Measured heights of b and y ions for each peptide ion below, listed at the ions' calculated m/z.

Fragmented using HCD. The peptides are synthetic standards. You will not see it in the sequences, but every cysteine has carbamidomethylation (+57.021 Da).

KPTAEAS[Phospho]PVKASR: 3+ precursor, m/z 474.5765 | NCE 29
175.119 (I=2) <y1>;
226.155 (I=12) <b2>;
231.145 (I=6) <y4^2+>;
262.151 (I=3) <y2>;
280.679 (I=1) <y5^2+>;
329.206 (I=22) <y6^2+>;
333.188 (I=20) <y3>;
412.705 (I=1) <y7^2+>;
461.283 (I=28) <y4>;
512.745 (I=2) <y9^2+>;
527.282 (I=3) <b5>;
548.263 (I=8) <y10^2+>;
560.352 (I=4) <y5>;
598.320 (I=100) <b6>;
647.314 (I=37) <y12^2+>;
657.404 (I=11) <y6>;
824.403 (I=2) <y7>;
895.440 (I=2) <y8>;
961.439 (I=2) <b9>;
1095.519 (I=2) <y10>

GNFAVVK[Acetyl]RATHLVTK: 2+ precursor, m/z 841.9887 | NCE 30
147.113 (I=16) <y1>;
172.072 (I=6) <b2>;
248.160 (I=32) <y2>;
319.140 (I=21) <b3>;
347.229 (I=38) <y3>;
390.177 (I=18) <b4>;
460.313 (I=18) <y4>;
597.372 (I=8) <y5>;
612.336 (I=87) <b11^2+>;
668.878 (I=100) <b12^2+>;
718.412 (I=73) <b13^2+>;
768.936 (I=19) <b14^2+>;
925.558 (I=6) <y8>;
1086.605 (I=27) <b10>;
1095.663 (I=5) <y9>;
1194.732 (I=19) <y10>;
1223.664 (I=17) <b11>;
1336.748 (I=15) <b12>

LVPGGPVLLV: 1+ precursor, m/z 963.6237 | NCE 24
521.308 (I=8) <b6>;
540.376 (I=3) <y5>;
597.397 (I=1) <y6>;
620.377 (I=4) <b7>;
733.461 (I=15) <b8>;
751.471 (I=100) <y8>;
846.545 (I=16) <b9>